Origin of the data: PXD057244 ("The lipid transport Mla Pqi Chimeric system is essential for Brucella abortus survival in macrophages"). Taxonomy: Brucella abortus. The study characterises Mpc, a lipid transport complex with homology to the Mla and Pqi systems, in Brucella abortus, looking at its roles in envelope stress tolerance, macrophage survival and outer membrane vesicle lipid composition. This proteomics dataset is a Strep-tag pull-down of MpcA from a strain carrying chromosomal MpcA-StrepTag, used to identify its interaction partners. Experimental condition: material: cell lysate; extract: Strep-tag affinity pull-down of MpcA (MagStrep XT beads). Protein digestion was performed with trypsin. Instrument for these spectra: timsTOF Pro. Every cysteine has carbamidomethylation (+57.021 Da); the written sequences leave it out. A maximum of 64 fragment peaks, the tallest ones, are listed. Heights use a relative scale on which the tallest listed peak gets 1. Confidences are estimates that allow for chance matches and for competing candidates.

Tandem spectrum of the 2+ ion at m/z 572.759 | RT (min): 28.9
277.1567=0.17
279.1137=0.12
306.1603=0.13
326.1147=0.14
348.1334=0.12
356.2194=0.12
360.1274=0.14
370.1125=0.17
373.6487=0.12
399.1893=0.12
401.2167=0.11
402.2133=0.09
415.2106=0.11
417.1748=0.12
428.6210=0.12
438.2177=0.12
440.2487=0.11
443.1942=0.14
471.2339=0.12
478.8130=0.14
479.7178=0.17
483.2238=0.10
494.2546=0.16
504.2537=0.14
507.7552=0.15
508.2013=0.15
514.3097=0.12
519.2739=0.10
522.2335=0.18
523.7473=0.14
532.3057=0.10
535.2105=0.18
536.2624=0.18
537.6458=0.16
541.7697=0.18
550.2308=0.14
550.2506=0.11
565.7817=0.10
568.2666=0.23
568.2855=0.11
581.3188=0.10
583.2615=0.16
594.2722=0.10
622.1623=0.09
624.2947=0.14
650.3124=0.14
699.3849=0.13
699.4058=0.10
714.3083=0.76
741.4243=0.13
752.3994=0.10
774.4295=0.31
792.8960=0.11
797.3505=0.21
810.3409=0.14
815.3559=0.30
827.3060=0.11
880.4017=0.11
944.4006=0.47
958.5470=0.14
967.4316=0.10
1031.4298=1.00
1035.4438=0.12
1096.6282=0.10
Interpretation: ISETM[Oxidation]NFMR (50%); else ISETMNFM[Oxidation]R (45%)
From protein: Phospho-2-dehydro-3-deoxyheptonate aldolase (dhs, Q57DB6)
Observed mass: 1143.503 Da
Assigned peaks (first sequence): [(306.1603, "y2"), (714.3083, "y5"), (815.3559, "y6"), (944.4006, "y7"), (1031.4298, "y8"), (550.2506, "y4-17"), (650.3124, "y5-64"), (797.3505, "y6-18"), (880.4017, "y7-64"), (967.4316, "y8-64")]